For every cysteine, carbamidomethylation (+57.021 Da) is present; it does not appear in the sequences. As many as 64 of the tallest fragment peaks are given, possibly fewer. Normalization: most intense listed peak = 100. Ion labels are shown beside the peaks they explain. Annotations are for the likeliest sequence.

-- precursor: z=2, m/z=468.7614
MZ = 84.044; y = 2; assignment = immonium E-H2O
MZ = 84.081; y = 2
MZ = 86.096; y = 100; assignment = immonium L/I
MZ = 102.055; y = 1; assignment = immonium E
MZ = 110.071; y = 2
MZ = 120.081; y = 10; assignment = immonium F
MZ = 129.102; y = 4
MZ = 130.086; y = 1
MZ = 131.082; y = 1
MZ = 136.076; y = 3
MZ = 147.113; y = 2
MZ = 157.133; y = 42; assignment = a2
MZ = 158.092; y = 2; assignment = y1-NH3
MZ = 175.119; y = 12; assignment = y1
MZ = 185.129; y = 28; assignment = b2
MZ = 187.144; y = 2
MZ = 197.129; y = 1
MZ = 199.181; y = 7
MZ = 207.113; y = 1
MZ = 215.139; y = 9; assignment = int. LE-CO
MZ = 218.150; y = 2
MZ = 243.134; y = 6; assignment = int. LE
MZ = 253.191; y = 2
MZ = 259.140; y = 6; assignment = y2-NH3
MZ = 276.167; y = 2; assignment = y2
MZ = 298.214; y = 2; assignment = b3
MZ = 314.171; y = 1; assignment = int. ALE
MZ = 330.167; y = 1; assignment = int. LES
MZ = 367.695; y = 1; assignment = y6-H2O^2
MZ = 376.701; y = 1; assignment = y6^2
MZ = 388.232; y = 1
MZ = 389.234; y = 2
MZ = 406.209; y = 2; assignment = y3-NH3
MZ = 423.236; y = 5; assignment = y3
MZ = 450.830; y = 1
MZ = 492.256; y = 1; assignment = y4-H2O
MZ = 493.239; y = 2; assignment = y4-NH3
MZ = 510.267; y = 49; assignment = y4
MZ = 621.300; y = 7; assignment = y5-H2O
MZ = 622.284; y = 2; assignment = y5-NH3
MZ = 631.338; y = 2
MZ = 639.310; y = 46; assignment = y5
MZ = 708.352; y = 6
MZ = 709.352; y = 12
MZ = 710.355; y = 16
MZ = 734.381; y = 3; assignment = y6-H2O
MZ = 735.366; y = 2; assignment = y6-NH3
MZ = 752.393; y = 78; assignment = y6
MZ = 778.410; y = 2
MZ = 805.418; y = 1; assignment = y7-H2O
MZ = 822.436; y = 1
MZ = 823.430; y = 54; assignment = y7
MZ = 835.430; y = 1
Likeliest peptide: IALESFTR [near certain]
Monoisotopic mass: 935.5076 Da | Mass error: +0.7 ppm | Bond coverage: 7 of 7 | Precursor neutral mass: 935.508 Da | Residues the ladder does not order: none

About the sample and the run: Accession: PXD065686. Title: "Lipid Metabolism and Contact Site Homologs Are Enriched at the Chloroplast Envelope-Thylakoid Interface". Species of origin: Lathyrus oleraceus. Sample conditions: material: chloroplast membrane fraction; extract: sucrose gradient membrane fraction, in-gel tryptic digest. The proteins underwent trypsin digestion. Analysis was carried out on Orbitrap Eclipse.